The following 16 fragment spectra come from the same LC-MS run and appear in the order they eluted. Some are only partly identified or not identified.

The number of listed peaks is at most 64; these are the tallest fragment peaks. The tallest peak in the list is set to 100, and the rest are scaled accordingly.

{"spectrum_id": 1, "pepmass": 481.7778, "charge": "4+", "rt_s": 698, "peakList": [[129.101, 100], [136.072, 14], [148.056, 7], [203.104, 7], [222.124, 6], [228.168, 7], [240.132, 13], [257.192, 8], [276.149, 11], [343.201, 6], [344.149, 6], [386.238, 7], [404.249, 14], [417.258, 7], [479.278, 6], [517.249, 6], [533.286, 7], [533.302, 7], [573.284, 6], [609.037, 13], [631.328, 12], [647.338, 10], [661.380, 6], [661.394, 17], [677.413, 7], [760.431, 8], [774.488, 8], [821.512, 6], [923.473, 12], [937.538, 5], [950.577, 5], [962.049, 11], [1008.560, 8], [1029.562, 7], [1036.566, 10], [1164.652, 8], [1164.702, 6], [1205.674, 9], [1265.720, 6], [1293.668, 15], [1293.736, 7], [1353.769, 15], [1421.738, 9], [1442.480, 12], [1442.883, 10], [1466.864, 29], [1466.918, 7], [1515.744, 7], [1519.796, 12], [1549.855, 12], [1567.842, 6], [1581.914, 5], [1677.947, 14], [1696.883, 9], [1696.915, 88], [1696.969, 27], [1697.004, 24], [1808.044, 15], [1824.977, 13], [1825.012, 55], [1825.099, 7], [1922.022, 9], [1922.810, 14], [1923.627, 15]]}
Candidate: VKDDIFRIYIKEKKE
Certainty: near certain
Molecular formula: C89H146N22O25
Mass error: -0.4 ppm
Peak annotations: 136.07 = imm Y, 148.06 = y1, 228.17 = b2, 276.15 = y2, 343.20 = b3, 344.15 = int DDI, 386.24 = y3-H2O, 404.25 = y3, 417.26 = int IFR, 533.29 = y4, 661.39 = y5, 677.41 = y10^2, 774.49 = y6, 937.54 = y7, 1353.77 = y10, 1466.86 = y11, 1581.91 = y12, 1696.92 = y13, 1808.04 = y14-NH3, 1825.01 = y14

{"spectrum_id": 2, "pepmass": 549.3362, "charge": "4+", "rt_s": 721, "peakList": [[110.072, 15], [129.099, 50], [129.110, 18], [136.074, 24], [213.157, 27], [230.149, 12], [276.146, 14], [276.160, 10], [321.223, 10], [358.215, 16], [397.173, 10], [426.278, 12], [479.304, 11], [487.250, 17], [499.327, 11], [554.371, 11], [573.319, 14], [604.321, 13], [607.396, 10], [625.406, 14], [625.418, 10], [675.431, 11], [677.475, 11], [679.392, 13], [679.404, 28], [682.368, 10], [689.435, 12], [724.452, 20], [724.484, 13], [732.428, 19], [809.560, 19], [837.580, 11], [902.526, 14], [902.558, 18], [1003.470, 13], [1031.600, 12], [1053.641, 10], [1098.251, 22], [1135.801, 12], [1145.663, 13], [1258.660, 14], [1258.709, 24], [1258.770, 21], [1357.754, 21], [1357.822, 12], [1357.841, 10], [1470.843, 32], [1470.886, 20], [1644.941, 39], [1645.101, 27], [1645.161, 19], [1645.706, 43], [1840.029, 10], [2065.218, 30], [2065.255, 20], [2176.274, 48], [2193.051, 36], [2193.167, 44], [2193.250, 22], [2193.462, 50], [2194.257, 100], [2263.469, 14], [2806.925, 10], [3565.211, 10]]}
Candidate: KPISKAVIVLNEGIKVQTKE
Certainty: near certain
Molecular formula: C99H176N26O29
Mass error: +2.7 ppm
Peak annotations: 276.16 = y2, 321.22 = b3-H2O, 358.22 = y6-NH3^2, 426.28 = b4, 487.25 = y4-H2O, 554.37 = b5, 573.32 = y10^2, 604.32 = y5, 607.40 = b6-H2O, 625.41 = b6, 675.43 = b13^2, 679.39 = y12^2, 689.44 = y19^3, 724.48 = b7, 732.43 = y6, 809.56 = a8, 837.58 = b8, 902.53 = y8, 1031.60 = y9, 1145.66 = y10, 1258.71 = y11, 1357.75 = y12, 1470.84 = y13

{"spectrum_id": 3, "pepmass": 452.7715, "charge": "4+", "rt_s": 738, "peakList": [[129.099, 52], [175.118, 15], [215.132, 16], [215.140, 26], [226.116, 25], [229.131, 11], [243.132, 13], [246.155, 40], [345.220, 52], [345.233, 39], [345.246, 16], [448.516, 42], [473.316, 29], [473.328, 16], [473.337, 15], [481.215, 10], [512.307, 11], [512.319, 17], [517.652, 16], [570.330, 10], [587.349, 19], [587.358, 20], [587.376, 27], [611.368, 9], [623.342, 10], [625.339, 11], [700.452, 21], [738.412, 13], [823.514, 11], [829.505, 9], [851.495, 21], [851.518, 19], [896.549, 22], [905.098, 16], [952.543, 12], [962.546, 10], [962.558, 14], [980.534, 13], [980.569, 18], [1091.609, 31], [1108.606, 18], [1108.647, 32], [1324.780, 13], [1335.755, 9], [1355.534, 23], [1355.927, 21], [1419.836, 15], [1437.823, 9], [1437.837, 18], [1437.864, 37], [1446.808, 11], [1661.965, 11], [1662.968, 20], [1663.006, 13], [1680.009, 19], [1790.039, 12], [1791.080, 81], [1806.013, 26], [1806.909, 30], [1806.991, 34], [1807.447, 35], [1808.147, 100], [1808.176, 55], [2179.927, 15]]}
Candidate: KELIERIPELNKVAR
Certainty: near certain
Molecular formula: C80H142N24O23
Mass error: -6.1 ppm
Peak annotations: 175.12 = y1, 229.13 = y2-NH3, 246.16 = y2, 345.22 = y3, 448.52 = p-NH3^4, 473.32 = y4, 512.32 = int LIER, 517.65 = y13^3, 570.33 = y5-NH3, 587.36 = y5, 611.37 = b10^2, 700.45 = y6, 829.51 = y7, 962.56 = b8-NH3, 1091.61 = b9-NH3, 1108.65 = b9, 1324.78 = y11, 1335.76 = b11, 1419.84 = y12-H2O, 1437.86 = y12, 1446.81 = b12-NH3, 1661.97 = y14-H2O, 1662.97 = y14-NH3, 1680.01 = y14

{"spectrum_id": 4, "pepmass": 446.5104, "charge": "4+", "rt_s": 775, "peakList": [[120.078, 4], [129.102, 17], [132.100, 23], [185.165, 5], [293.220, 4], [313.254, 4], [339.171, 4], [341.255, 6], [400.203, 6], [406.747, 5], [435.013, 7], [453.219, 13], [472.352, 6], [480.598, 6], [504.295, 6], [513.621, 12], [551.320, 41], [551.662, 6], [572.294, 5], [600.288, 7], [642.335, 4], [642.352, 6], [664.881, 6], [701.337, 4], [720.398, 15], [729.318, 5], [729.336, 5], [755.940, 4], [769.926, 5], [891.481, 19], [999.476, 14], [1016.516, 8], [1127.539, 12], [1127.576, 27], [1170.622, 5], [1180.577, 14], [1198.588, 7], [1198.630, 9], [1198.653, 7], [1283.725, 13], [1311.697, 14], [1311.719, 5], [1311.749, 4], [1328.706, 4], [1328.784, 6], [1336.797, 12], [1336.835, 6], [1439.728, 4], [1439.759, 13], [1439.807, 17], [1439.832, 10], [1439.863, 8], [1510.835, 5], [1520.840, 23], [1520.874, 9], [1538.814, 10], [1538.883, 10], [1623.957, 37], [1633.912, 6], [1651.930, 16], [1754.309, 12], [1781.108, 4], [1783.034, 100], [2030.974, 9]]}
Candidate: (pyro)-QARNFERNKAIKVII
Certainty: near certain
Molecular formula: C80H135N25O21
Mass error: -7.8 ppm
Peak annotations: 120.08 = imm F, 132.10 = y1, 293.22 = y5^2, 339.17 = b3, 341.26 = int IKV, 400.20 = b10^3, 453.22 = b4, 472.35 = y4, 480.60 = b12^3, 513.62 = b13^3, 551.32 = b14^3, 551.66 = b14^3 isotope, 572.29 = a5, 600.29 = b5, 701.34 = a6, 720.40 = b12^2, 729.34 = b6, 769.93 = b13^2, 999.48 = b8, 1127.58 = b9, 1170.62 = a10, 1180.58 = b10-H2O, 1198.59 = b10, 1311.70 = b11, 1439.81 = b12, 1520.84 = b13-H2O, 1538.88 = b13, 1623.96 = a14, 1633.91 = b14-H2O, 1651.93 = b14, 1783.03 = p

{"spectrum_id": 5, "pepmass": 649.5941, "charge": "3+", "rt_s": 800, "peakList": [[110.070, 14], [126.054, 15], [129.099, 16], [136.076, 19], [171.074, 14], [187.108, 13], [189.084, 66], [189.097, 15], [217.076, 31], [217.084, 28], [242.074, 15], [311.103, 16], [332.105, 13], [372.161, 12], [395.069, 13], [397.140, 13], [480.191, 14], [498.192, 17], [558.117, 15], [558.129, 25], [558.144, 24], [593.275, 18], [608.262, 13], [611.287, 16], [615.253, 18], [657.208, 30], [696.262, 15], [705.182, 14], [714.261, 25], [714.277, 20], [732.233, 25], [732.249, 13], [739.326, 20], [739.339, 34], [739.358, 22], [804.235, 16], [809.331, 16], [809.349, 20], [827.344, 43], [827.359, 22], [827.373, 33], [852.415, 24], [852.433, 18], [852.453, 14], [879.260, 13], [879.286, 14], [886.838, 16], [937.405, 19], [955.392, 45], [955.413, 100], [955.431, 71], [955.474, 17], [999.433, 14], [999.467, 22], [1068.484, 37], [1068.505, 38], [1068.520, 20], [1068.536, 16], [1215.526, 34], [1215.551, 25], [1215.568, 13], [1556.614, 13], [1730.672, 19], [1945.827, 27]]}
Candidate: no reliable match

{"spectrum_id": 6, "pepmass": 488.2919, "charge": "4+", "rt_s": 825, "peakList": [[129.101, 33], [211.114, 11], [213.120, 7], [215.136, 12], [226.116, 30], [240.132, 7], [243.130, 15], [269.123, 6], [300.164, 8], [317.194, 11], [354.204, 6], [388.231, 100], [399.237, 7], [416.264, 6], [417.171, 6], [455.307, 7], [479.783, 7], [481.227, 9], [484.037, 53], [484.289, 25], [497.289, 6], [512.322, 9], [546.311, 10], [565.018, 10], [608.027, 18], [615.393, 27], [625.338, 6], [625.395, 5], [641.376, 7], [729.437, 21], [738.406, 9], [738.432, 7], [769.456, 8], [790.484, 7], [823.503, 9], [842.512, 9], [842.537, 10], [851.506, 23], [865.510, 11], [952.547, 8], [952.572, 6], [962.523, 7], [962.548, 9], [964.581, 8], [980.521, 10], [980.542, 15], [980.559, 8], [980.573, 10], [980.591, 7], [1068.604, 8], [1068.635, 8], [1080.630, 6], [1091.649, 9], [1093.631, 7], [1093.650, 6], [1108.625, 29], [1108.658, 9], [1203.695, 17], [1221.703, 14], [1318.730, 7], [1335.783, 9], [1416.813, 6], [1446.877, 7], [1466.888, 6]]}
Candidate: KELIERIPELNKVARAA
Certainty: near certain
Molecular formula: C86H152N26O25
Mass error: -1.9 ppm
Peak annotations: 215.14 = int EL-CO, 240.13 = b2-H2O, 243.13 = int EL, 300.16 = y3-NH3, 317.19 = y3, 354.20 = b3-NH3, 388.23 = y4, 399.24 = int IER, 455.31 = int KVAR, 484.04 = p-NH3^4, 484.29 = p-NH3^4 isotope, 512.32 = int LIER, 546.31 = b9-NH3^2, 565.02 = y15^3, 608.03 = y16^3, 615.39 = y6, 729.44 = y7, 769.46 = b6, 790.48 = y14^2, 842.51 = y8, 865.51 = b7-NH3, 962.55 = b8-NH3, 1068.60 = y10, 1080.63 = a9, 1091.65 = b9-NH3, 1108.63 = b9, 1203.70 = b10-H2O, 1221.70 = b10, 1318.73 = b11-NH3, 1335.78 = b11, 1446.88 = b12-NH3, 1466.89 = y13

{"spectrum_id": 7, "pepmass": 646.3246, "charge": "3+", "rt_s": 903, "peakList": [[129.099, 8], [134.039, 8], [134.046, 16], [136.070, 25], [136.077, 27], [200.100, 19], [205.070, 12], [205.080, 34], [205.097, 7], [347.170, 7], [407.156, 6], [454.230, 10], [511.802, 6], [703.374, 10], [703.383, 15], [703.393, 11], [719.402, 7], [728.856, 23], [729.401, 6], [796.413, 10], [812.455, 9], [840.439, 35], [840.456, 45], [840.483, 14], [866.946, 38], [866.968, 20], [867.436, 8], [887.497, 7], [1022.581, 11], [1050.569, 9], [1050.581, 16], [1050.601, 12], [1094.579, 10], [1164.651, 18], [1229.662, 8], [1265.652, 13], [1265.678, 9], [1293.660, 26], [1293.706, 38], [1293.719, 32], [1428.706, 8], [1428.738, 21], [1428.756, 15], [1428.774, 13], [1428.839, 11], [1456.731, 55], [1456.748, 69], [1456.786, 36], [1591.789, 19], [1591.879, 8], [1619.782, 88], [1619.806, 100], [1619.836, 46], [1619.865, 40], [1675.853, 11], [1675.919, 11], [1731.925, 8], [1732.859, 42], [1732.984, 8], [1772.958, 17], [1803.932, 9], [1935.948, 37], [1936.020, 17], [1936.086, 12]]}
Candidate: AQFVTRHPINEYYIAD
Certainty: near certain
Molecular formula: C89H129N23O26
Mass error: +2.1 ppm
Peak annotations: 134.05 = y1, 136.08 = imm Y, 200.10 = b2, 205.08 = y2, 347.17 = b3, 407.16 = int NEY, 454.23 = int PINE, 703.39 = b6, 728.86 = b12^2, 812.46 = a7, 840.44 = b7, 866.95 = b14^2, 867.44 = b14^2 isotope, 1022.58 = a9, 1050.58 = b9, 1164.65 = b10, 1265.68 = a11, 1293.66 = b11, 1428.74 = a12, 1456.73 = b12, 1591.79 = a13, 1619.81 = b13, 1732.86 = b14, 1803.93 = b15

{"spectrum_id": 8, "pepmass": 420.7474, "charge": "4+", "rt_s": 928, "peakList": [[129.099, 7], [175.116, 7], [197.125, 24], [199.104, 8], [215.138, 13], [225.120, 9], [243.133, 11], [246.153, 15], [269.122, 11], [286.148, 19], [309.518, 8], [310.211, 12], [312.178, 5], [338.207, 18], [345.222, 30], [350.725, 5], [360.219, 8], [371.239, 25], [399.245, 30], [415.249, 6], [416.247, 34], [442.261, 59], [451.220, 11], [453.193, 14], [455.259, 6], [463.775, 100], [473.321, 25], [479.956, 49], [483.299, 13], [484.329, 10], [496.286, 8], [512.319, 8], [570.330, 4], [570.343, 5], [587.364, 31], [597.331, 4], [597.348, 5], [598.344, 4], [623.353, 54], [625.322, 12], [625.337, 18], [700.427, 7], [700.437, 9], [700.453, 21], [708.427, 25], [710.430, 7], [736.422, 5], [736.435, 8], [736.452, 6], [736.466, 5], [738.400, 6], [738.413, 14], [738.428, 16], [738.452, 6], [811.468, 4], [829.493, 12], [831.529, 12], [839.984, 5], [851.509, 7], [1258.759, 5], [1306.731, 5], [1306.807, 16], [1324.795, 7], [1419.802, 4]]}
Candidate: ELIERIPELNKVAR
Certainty: near certain
Molecular formula: C74H130N22O22
Mass error: -7.4 ppm
Peak annotations: 175.12 = y1, 215.14 = a2, 225.12 = b2-H2O, 243.13 = b2, 246.15 = y2, 286.15 = int ER, 309.52 = y8^3, 312.18 = b5-H2O^2, 338.21 = b3-H2O, 345.22 = y3, 350.73 = y6^2, 360.22 = y12^4, 399.25 = y10^3, 415.25 = y7^2, 416.25 = p-H2O^4, 442.26 = y11^3, 455.26 = y8-NH3^2, 463.78 = y8^2, 473.32 = y4, 479.96 = y12^3, 496.29 = int ERIP, 512.32 = int LIER, 570.33 = y5-NH3, 587.36 = y5, 623.35 = b5-H2O, 700.45 = y6, 710.43 = y12-H2O^2, 736.44 = b6-H2O, 811.47 = y7-H2O, 829.49 = y7, 851.51 = b7, 1306.73 = y11-H2O, 1324.80 = y11, 1419.80 = y12-H2O

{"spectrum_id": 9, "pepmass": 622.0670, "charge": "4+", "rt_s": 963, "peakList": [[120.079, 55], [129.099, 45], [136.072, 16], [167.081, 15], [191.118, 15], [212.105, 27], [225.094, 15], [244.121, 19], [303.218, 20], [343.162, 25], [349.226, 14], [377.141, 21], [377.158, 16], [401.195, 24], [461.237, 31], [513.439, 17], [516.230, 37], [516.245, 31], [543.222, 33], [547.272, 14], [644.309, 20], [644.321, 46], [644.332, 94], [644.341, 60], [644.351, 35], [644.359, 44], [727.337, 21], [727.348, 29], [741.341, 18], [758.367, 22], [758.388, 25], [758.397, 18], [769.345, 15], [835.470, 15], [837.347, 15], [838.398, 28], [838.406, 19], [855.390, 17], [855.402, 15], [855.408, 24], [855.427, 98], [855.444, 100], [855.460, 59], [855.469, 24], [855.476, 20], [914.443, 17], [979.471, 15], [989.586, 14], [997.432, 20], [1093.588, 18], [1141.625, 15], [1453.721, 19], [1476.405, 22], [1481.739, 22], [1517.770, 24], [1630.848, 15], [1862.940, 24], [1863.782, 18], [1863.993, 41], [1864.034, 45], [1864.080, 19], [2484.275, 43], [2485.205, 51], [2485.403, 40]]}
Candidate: GDVAFVKHSTVFDNLPNPEDRK
Certainty: very likely
Molecular formula: C110H169N31O35
Mass error: -0.3 ppm
Peak annotations: 120.08 = imm F, 244.12 = a3, 303.22 = y2, 343.16 = b4, 547.27 = y4, 644.33 = y5, 741.34 = y6-NH3, 758.39 = y6, 838.41 = y7-NH3, 855.43 = y7, 855.44 = b16-H2O^2, 1141.63 = b11, 1517.77 = b14, 1630.85 = b15

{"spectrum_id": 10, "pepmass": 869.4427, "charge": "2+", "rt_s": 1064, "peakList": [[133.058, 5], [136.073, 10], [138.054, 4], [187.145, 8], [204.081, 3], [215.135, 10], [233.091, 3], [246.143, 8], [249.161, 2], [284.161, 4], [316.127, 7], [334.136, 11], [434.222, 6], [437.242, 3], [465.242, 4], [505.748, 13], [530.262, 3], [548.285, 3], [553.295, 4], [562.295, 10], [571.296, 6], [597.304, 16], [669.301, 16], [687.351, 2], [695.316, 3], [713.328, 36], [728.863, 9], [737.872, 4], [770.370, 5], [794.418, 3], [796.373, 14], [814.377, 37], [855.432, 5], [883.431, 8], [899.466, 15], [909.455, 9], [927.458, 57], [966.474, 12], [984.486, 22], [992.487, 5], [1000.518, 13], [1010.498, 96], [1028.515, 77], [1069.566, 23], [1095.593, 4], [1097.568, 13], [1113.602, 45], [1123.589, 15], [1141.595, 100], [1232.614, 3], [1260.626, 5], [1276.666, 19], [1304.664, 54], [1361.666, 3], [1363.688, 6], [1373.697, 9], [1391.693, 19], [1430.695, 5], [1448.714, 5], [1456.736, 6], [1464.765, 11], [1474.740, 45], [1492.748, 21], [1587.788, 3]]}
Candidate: TPRENDTITIYSTIN
Certainty: near certain
Molecular formula: C74H120N20O28
Mass error: +7.3 ppm
Peak annotations: 133.06 = y1, 136.07 = imm Y, 246.14 = y2, 434.22 = y4, 465.24 = int TIYS, 505.75 = b9-H2O^2, 562.30 = b10-H2O^2, 571.30 = b10^2, 597.30 = y5, 687.35 = b12-H2O^2, 695.32 = b6-H2O, 713.33 = b6, 737.87 = b13-H2O^2, 794.42 = y7-NH3, 796.37 = b7-H2O, 814.38 = b7, 899.47 = a8, 909.46 = b8-H2O, 927.46 = b8, 1000.52 = a9, 1010.50 = b9-H2O, 1028.52 = b9, 1113.60 = a10, 1123.59 = b10-H2O, 1141.60 = b10, 1276.67 = a11, 1304.66 = b11, 1363.69 = a12, 1373.70 = b12-H2O, 1391.69 = b12, 1464.77 = a13, 1474.74 = b13-H2O, 1492.75 = b13, 1587.79 = b14-H2O

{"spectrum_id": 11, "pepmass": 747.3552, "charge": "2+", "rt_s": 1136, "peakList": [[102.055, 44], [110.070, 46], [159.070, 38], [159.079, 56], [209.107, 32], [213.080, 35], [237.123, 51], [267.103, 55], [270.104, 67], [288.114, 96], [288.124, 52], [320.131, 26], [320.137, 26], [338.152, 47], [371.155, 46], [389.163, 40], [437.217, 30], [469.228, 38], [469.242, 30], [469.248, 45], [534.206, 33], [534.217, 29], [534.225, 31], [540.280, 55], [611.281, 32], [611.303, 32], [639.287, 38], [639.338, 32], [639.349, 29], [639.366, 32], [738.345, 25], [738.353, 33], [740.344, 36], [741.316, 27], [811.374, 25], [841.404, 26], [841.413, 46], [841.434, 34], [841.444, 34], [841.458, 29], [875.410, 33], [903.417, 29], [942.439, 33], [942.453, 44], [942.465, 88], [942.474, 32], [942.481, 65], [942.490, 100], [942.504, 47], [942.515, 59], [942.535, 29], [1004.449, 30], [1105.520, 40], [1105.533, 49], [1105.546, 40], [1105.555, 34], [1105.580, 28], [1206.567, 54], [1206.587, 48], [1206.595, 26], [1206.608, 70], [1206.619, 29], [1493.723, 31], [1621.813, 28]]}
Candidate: TGETYTCVVAHEAL
Certainty: near certain
Molecular formula: C64H100N16O23S
Mass error: +6.1 ppm
Peak annotations: 102.06 = imm E, 110.07 = imm H, 159.08 = b2, 270.10 = b3-H2O, 288.12 = b3, 320.14 = int AHE-H2O, 338.15 = int AHE, 371.16 = b4-H2O, 389.16 = b4, 437.22 = int VAHE, 469.24 = y4, 534.22 = b5-H2O, 540.28 = y5, 639.35 = y6, 738.35 = p-H2O^2, 841.43 = y8, 942.47 = y9, 1105.53 = y10, 1206.59 = y11

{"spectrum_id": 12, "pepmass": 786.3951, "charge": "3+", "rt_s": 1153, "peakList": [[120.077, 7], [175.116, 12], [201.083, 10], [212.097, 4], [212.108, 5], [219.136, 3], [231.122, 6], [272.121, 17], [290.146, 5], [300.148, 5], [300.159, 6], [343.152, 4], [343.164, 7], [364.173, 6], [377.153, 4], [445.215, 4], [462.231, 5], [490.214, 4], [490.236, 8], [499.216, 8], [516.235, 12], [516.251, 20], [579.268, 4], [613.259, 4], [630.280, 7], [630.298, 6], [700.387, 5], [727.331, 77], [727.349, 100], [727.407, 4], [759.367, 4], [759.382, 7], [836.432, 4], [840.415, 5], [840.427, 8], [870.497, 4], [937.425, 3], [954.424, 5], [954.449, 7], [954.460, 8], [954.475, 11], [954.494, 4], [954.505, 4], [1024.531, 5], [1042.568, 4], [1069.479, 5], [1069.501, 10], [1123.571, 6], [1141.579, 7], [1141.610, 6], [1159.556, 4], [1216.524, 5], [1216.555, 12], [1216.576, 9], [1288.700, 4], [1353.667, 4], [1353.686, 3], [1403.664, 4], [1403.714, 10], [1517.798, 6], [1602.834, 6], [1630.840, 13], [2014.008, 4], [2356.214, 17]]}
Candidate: GDVAFVKHSTVFDNLPNPEDR
Certainty: near certain
Molecular formula: C104H157N29O34
Mass error: +7.9 ppm
Peak annotations: 175.12 = y1, 212.11 = int PN, 272.12 = b3, 290.15 = y2, 343.16 = b4, 364.17 = y6^2, 377.15 = int FDN, 462.23 = b9-H2O^2, 490.24 = b5, 499.22 = y4-NH3, 516.24 = y4, 613.26 = y5-NH3, 630.28 = y5, 700.39 = b7-NH3, 727.33 = y6, 759.37 = b14^2, 836.43 = b8-H2O, 840.43 = y7, 937.43 = y8-NH3, 954.46 = y8, 1024.53 = b10-H2O, 1042.57 = b10, 1069.50 = y9, 1123.57 = b11-H2O, 1141.58 = y20-H2O^2, 1141.61 = b11, 1216.56 = y10, 1288.70 = b12, 1403.71 = b13, 1517.80 = b14, 1602.83 = a15, 1630.84 = b15

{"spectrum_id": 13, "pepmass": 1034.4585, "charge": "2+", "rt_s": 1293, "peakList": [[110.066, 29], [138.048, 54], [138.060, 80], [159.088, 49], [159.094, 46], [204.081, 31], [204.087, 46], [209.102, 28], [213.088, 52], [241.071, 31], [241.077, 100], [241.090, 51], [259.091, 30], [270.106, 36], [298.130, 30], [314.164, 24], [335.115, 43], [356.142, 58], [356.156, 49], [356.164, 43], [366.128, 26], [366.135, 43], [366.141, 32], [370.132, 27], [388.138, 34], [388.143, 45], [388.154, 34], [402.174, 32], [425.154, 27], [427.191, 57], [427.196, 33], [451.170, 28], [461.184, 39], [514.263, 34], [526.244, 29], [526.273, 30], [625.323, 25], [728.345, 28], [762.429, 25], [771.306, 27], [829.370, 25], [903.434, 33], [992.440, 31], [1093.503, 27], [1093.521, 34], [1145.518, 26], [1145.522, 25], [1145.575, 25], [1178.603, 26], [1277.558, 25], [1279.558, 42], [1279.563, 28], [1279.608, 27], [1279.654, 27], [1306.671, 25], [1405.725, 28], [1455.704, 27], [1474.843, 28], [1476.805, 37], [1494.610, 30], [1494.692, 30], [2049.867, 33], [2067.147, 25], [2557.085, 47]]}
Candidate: EEEWNTGETYTCVVAHEA
Certainty: near certain
Molecular formula: C88H126N22O34S
Mass error: +24.0 ppm
Peak annotations: 159.09 = imm W, 241.08 = b2-H2O, 259.09 = b2, 356.16 = y3, 370.13 = b3-H2O, 388.14 = b3, 402.17 = int WNT, 427.20 = y4, 526.27 = y5, 625.32 = y6, 728.35 = y7, 771.31 = b6-H2O, 829.37 = y8, 992.44 = y9, 1093.50 = y10, 1279.56 = y12, 1494.69 = y14

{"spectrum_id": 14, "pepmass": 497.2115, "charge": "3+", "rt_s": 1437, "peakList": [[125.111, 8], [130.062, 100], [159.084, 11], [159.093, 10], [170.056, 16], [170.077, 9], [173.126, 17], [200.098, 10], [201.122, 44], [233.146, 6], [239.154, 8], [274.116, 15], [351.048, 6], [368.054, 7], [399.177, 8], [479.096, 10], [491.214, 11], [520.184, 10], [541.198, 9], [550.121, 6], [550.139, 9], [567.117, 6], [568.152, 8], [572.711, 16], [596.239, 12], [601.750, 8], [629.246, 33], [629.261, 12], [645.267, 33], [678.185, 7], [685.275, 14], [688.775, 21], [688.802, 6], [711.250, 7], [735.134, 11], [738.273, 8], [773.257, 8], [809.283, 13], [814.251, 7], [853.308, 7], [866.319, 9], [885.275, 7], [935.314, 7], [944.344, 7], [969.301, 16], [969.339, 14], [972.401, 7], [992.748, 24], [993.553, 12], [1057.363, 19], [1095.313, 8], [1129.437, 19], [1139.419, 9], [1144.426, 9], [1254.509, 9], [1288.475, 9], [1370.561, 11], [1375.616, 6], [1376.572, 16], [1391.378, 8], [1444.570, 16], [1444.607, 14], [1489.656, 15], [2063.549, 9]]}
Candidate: SICTEFM(ox)DGGSLDV
Certainty: toss-up
Peak annotations: 173.13 = a2, 201.12 = b2, 491.21 = p-H2O^3, 1057.36 = b10, 1144.43 = b11

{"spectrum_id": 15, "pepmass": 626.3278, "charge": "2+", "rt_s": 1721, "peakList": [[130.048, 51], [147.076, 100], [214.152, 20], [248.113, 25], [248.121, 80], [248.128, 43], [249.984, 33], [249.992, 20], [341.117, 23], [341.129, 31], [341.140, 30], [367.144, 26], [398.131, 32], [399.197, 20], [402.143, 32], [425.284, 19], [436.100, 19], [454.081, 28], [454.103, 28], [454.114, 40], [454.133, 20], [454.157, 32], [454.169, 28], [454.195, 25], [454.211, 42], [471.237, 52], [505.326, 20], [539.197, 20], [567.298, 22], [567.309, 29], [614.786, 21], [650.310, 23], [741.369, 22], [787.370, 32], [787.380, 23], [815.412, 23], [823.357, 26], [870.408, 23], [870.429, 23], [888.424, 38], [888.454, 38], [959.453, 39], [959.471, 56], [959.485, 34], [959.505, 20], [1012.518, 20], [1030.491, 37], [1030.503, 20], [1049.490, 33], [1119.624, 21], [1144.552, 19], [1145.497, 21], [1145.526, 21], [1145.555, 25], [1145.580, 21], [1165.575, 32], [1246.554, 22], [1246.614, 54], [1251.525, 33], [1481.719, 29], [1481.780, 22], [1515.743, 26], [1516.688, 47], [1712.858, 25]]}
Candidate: no confident match

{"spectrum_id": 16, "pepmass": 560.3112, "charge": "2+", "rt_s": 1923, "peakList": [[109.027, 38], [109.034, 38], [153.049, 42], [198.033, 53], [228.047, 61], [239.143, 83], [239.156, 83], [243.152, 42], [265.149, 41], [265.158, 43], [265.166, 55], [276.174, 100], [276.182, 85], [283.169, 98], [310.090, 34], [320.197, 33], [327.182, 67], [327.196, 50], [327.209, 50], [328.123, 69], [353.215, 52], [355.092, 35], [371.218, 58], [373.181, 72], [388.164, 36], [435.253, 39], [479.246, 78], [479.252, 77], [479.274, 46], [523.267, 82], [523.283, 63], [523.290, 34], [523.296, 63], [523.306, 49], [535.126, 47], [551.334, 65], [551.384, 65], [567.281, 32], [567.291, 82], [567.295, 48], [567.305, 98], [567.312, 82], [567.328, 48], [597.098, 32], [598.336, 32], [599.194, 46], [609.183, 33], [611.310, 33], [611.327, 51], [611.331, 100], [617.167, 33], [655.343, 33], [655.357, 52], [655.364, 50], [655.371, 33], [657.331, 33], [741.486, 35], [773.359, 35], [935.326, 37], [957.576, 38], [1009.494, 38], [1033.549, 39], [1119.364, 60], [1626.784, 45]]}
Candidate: no confident match

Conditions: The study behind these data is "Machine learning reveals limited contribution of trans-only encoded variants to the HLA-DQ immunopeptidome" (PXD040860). The sample was taken from Homo sapiens. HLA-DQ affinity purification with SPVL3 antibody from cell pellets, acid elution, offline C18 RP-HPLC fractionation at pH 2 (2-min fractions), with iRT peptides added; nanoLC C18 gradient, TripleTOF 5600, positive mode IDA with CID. Sample conditions: run type: fraction series; strain: IHW09060; material: HLA-homozygous B lymphoblastoid cells; medium: RPMI with 15% fetal bovine serum and sodium pyruvate; extract: HLA-DQ-bound peptides (SPVL3 antibody affinity eluate); fraction: RP-HPLC fraction 21. Enzyme field: none; sample not digested. The measurements were made on TripleTOF 5600.